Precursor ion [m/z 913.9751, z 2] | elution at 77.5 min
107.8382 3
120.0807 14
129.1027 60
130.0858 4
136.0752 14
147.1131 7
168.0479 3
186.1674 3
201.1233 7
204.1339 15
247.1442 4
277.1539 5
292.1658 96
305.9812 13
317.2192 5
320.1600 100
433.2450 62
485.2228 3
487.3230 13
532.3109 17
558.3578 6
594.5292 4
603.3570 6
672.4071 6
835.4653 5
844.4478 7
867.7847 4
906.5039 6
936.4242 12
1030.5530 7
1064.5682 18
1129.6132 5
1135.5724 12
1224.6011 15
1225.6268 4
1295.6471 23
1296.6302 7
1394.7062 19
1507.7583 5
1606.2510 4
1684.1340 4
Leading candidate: (+57.02)-VYIVAC(+57.02)GTAYNAGLLGK
Estimated confidence: 70%
Next best: something unlisted, 30%
Peak labels: 320.1600: b2+; 292.1658: a2+; 433.2450: b3+; 129.1027: a1+; 1295.6471: y13+; 1394.7062: y14+; 1064.5682: y11+; 532.3109: b4+; 1224.6011: y12+; 204.1339: y2+; 136.0752: immonium Y; 487.3230: y5+; 147.1131: y1+; 672.4071: y7+; 603.3570: b5+; 558.3578: y6+; 906.5039: y9+; 835.4653: y8+; 317.2192: y3+; 277.1539: internal YI; 130.0858: y1-NH3+

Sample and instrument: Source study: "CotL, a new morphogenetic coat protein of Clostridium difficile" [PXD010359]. Species: Clostridioides difficile 630. Conditions of this sample: strain: 630; material: spores; extract: total spore proteins, urea 8 M. Digestion of the proteins employed trypsin. Instrument: Q Exactive HF, HCD.